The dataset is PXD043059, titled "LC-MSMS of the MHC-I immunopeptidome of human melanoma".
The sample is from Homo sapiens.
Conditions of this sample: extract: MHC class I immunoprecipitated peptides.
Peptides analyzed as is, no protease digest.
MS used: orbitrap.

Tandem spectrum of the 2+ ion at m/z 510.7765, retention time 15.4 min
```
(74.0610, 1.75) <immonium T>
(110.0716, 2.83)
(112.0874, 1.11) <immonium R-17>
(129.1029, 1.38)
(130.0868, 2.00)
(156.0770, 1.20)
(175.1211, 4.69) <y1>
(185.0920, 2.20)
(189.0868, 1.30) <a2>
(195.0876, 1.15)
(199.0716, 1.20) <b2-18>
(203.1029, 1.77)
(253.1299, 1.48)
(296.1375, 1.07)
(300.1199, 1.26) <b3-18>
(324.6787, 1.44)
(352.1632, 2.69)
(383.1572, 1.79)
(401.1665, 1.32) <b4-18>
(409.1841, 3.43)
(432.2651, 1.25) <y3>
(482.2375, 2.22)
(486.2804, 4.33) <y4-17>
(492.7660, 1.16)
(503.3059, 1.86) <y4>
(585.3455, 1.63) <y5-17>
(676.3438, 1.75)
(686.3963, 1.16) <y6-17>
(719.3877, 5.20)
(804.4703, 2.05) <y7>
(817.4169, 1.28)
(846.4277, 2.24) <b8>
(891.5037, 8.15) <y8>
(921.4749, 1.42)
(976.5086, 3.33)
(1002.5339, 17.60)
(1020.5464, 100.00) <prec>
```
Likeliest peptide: ESTTVATRR
Confidence: almost certain
Chemical formula: C40H73N15O16 | Error: +2.4 ppm | Share of listed intensity explained: 70% | Bonds covered: 5 of 8 | Source protein: Ribosomal oxygenase 2 (RIOX2, Q8IUF8) | Position in protein: 299-307 | Neutral mass: 1019.538 Da